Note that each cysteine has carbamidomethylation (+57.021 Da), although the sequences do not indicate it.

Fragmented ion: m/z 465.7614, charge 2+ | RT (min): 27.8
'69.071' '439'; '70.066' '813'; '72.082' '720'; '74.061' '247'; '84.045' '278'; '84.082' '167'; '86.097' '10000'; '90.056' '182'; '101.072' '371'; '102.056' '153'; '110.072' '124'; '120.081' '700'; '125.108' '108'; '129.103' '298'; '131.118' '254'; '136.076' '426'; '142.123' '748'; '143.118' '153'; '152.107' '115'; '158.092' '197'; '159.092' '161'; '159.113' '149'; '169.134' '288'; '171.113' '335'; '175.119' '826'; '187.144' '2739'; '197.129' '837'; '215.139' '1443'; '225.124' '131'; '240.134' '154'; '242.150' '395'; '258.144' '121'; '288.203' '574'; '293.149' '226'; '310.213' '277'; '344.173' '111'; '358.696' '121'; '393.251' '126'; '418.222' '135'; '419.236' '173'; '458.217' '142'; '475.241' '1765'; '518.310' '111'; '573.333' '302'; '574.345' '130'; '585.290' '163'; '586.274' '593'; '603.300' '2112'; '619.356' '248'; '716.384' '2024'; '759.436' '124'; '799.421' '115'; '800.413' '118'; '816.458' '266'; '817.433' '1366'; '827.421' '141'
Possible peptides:
#1 ITIQGGWR | 99%
Formula: C42H67N13O11; Monoisotopic mass: 929.5083 Da; Share of listed intensity explained: 74%; Bond coverage: 6 of 7; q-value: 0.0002; From protein: Outer membrane protein beta-barrel domain-containing protein (MXAN_4025, Q1D569); Position in protein: 72-79; Observed mass: 929.508 Da
What each peak is: 74.061 [T immonium]; 84.045 [Q-NH3 immonium]; 86.097 [L/I immonium]; 101.072 [Q immonium]; 158.092 [y1-NH3]; 159.092 [W immonium]; 175.119 [y1]; 187.144 [a2]; 197.129 [b2-H2O]; 215.139 [b2]; 242.150 [internal IQ]; 310.213 [b3-H2O]; 344.173 [y2-NH3]; 358.696 [y6^2+]; 418.222 [y3]; 458.217 [y4-NH3]; 475.241 [y4]; 586.274 [y5-NH3]; 603.300 [y5]; 716.384 [y6]; 799.421 [y7-H2O]; 800.413 [y7-NH3]; 817.433 [y7]

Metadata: The sample derives from Myxococcus xanthus DK 1622. Experimental condition: strain: DK1622 derivative. Digestion was done with trypsin. The mass spectrometer was Q Exactive.